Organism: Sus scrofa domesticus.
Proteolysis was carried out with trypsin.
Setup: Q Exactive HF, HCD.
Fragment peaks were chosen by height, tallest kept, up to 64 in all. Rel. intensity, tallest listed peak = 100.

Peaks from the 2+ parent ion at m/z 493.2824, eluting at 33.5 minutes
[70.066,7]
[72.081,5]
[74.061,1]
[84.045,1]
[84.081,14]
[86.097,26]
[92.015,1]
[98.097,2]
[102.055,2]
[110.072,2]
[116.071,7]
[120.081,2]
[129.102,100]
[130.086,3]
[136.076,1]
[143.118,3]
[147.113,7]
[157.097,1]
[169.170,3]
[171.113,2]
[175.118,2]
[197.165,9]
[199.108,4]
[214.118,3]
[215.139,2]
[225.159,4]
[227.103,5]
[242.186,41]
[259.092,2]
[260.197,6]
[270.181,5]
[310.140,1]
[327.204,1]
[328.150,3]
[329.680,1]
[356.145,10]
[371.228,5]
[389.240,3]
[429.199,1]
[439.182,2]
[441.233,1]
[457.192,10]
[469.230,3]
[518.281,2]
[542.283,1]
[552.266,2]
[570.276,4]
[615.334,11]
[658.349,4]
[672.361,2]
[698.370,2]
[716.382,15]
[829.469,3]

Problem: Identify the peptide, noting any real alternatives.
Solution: EEPIKEIK (confidence 98%)

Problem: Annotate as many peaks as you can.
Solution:
70.07	imm. P
84.05	imm. E-H2O
84.08	imm. K-NH3
86.10	imm. L/I
102.06	a1
129.10	y1-H2O
130.09	y1-NH3
147.11	y1
242.19	y2-H2O
259.09	b2
260.20	y2
328.15	a3
356.15	b3
371.23	y3-H2O
389.24	y3
441.23	a4
469.23	b4

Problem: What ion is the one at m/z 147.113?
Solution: m/z 147.113, ion y1, the last residue (K), charge 1+.

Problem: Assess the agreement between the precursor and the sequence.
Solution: The computed m/z is 493.2819; the error is therefore +1.1 ppm.

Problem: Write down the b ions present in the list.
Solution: b2, b3 and b4.